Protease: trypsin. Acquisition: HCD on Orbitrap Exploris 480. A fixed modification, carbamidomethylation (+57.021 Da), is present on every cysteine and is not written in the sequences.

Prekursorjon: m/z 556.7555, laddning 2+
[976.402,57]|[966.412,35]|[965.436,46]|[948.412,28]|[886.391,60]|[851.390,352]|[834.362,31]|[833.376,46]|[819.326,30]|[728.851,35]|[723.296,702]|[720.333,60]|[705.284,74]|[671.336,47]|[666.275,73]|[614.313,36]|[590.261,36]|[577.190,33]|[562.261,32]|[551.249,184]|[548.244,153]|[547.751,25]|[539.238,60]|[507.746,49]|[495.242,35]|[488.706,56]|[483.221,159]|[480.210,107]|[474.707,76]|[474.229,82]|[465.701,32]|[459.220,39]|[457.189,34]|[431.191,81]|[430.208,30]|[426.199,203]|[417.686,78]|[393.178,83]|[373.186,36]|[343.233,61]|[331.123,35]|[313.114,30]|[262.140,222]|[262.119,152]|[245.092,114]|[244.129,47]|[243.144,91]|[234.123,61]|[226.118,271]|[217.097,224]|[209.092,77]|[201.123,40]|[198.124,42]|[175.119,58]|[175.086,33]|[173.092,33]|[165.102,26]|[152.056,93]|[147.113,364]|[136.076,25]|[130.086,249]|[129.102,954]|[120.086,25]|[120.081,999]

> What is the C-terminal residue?
K (lysine).

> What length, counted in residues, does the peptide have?
The peptide is 10 residues long.

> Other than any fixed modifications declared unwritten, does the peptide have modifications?
No modifications to list.

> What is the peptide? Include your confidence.
FNKGDASMDK
Probability: 0.99
Other possibilities: n/a

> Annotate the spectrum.
120.081,immonium F
129.102,y1-H2O
130.086,y1-NH3
147.113,y1
234.123,a2
243.144,internal NK
244.129,y2-H2O
245.092,b2-NH3
262.119,b2
262.140,y2
331.123,internal GDAS
373.186,b3-NH3
393.178,y3
417.686,y8-NH3 2+
426.199,y8 2+
430.208,b4-NH3
480.210,y4
483.221,y9 2+
547.751,precursor-H2O 2+
548.244,precursor-NH3 2+
551.249,y5
562.261,b5
666.275,y6
705.284,y7-H2O
720.333,b7
723.296,y7
834.362,y8-NH3
851.390,y8
948.412,y9-NH3
965.436,y9

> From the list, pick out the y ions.
y1, y2, y3, y4, y5, y6, y7, y8 and y9.

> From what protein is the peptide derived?
Na+/K+ ATPase beta subunit (A4LAB0, Doryteuthis pealeii), residues 108 to 117.

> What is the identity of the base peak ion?
Identity of m/z 120.081: immonium F - the immonium ion of phenylalanine.